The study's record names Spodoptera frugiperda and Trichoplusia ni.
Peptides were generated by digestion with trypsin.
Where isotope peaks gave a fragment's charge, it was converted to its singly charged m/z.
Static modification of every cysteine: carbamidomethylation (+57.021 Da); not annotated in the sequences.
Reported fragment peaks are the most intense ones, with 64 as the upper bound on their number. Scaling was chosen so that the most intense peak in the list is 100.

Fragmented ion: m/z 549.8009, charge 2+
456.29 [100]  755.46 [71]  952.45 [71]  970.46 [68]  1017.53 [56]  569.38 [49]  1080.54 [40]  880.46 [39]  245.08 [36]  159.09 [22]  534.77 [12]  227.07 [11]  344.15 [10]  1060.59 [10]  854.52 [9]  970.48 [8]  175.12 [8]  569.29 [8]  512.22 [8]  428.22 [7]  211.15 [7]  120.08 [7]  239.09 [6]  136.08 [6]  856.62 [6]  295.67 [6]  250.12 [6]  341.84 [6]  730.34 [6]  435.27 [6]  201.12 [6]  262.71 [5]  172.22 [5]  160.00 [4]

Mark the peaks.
[(159.09, "imm W"), (175.12, "y1+"), (211.15, "int LP"), (227.07, "b2-H2O+"), (245.08, "b2+"), (344.15, "b3+"), (456.29, "y4+"), (512.22, "b4-H2O+"), (569.38, "y5+"), (755.46, "y6+"), (854.52, "y7+")]

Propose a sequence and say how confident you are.
EDVWLPIAR
P(correct): 99%